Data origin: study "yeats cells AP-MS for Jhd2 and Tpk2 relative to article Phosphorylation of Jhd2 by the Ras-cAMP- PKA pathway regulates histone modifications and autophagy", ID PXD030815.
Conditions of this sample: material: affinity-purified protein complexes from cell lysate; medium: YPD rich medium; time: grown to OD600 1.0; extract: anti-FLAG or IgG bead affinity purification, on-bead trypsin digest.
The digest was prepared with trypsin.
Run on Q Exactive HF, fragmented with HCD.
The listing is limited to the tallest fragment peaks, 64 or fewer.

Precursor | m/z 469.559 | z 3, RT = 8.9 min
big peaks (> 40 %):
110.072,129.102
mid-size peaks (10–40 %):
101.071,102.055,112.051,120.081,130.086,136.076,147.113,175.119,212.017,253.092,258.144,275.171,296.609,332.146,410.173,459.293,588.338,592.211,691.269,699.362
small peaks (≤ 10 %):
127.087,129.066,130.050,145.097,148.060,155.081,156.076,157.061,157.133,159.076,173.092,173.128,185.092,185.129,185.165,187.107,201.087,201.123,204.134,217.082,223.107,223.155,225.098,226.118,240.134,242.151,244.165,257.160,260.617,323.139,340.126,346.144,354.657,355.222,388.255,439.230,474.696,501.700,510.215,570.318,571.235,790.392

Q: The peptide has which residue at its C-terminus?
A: Lysine, K.

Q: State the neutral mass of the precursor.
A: Neutral mass = 3 × (m/z − 1.00728) = 1405.655 Da.

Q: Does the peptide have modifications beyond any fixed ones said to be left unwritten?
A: No.

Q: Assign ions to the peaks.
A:
* 147.113 = y1
* 275.171 = y2
* 388.255 = y3
* 459.293 = y4
* 588.338 = y5
* 340.126 = b3
* 592.211 = b5
* 296.609 = b5^2
* 346.144 = b6^2
* 410.173 = b7^2
* 474.696 = b8^2
* 510.215 = b9^2
* 129.102 = y1-H2O
* 130.086 = y1-NH3
* 257.160 = y2-H2O
* 258.144 = y2-NH3
* 699.362 = y6-NH3
* 501.700 = b9-NH3^2
* 101.071 = imm Q
* 102.055 = imm E
* 110.072 = imm H

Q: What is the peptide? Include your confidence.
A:
- SDHHDVQEALQK, 99%

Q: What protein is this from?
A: SAGA complex/NuA4 acetyltransferase complex subunit TRA1 (TRA1, P38811), residues 2197 to 2208.

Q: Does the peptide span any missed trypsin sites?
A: Zero.